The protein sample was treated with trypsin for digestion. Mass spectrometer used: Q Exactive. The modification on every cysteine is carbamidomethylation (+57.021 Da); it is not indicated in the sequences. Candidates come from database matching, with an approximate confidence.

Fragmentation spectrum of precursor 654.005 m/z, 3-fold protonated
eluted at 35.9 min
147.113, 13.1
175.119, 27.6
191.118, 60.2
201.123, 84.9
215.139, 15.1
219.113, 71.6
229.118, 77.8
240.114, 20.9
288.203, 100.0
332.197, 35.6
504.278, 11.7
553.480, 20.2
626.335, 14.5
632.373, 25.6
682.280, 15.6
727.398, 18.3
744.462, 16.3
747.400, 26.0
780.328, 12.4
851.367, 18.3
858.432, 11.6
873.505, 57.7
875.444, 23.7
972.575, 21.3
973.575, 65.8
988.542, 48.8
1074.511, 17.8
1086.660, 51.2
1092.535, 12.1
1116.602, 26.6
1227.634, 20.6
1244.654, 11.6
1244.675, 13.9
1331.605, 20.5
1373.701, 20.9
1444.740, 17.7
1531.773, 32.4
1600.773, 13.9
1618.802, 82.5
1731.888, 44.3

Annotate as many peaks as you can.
{"y2": 288.203, "a2": 201.123, "y14": 1618.802, "b2": 229.118, "y8": 988.542, "y15": 1731.888, "y13": 1531.773, "y1": 175.119, "y9": 1116.602, "y6": 747.400, "y5": 632.373, "y11": 1373.701, "y10-NH3": 1227.634, "y12": 1444.740, "y4": 504.278, "y10": 1244.654, "y7-NH3": 858.432}

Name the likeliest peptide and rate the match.
VEISSAEQQLQDKTDLR
Reliability: high, 99%

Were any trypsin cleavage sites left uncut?
1, after K13.

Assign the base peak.
Ion: y2. m/z: 288.203. Corresponds to the last 2 residues (LR), charge 1+.

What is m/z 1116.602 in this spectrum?
m/z 1116.602: y9, the last 9 residues (QLQDKTDLR), charge 1+.